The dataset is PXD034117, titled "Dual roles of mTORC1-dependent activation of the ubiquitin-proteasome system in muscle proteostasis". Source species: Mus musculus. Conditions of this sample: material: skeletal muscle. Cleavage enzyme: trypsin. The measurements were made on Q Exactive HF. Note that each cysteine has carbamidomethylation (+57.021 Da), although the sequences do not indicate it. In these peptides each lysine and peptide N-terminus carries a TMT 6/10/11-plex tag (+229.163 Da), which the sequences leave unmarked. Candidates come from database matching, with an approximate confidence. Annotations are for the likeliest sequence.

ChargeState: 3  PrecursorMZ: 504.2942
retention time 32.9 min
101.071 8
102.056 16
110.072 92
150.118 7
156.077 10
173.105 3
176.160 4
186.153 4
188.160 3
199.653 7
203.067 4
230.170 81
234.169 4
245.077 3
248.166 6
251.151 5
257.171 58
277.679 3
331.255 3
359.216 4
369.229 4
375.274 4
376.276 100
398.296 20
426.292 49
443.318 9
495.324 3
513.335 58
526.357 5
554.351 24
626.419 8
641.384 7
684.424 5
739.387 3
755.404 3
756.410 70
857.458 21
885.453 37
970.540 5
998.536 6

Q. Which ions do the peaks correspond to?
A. 376.28 (y1+), 513.34 (y2+), 257.17 (y2++), 626.42 (y3+), 426.29 (b2+), 554.35 (b3+), 641.38 (b4+), 756.41 (b5+), 885.45 (b6+), 998.54 (b7+), 495.32 (y2-H2O+), 369.23 (y4-H2O++), 739.39 (b5-NH3+), 398.30 (a2+), 526.36 (a3+), 857.46 (a6+), 970.54 (a7+), 203.07 (int(SD)), 245.08 (int(DE)), 251.15 (int(LH)), 101.07 (imm(Q)), 102.06 (imm(E)), 110.07 (imm(H)), 230.17 (cleaved tag)

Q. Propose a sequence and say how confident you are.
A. {"PVQSDELHK": "99%"}